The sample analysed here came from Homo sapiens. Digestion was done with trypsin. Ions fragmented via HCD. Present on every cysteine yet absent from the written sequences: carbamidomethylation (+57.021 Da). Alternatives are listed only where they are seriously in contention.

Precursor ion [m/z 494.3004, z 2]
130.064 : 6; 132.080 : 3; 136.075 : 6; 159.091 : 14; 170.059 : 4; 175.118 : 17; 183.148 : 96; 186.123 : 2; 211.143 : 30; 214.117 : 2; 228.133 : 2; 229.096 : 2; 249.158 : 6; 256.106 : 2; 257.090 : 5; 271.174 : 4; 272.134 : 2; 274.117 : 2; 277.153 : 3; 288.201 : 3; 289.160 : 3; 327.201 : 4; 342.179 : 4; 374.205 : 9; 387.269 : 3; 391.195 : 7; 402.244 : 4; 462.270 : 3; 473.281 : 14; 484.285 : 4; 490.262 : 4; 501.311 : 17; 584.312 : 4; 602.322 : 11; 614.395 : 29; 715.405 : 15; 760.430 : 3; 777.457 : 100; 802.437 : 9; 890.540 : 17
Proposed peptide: PIYINVIR (confident)
Modified residues: none | Elemental formula: C47H78N12O11 | Matched intensity: 78% | Bonds covered: 7 of 7 | Source protein: Heparan sulfate 2-O-sulfotransferase 1 (HS2ST1, Q7LGA3) | Protein positions: 157-164 | Species: Homo sapiens | Residues whose order the peaks leave open: none
Explained peaks: {"Y immonium": 136.075, "y(1)": 175.118, "a(2)": 183.148, "int. NV-CO": 186.123, "b(2)": 211.143, "int. NV": 214.117, "int. IN": 228.133, "int. IY-CO": 249.158, "y(2)-NH3": 271.174, "int. IY": 277.153, "y(2)": 288.201, "int. INV": 327.201, "b(3)": 374.205, "y(3)": 387.269, "int. YIN": 391.195, "y(4)-NH3": 484.285, "int. YINV": 490.262, "y(4)": 501.311, "y(5)": 614.395, "y(6)-NH3": 760.430, "y(6)": 777.457, "y(7)": 890.540}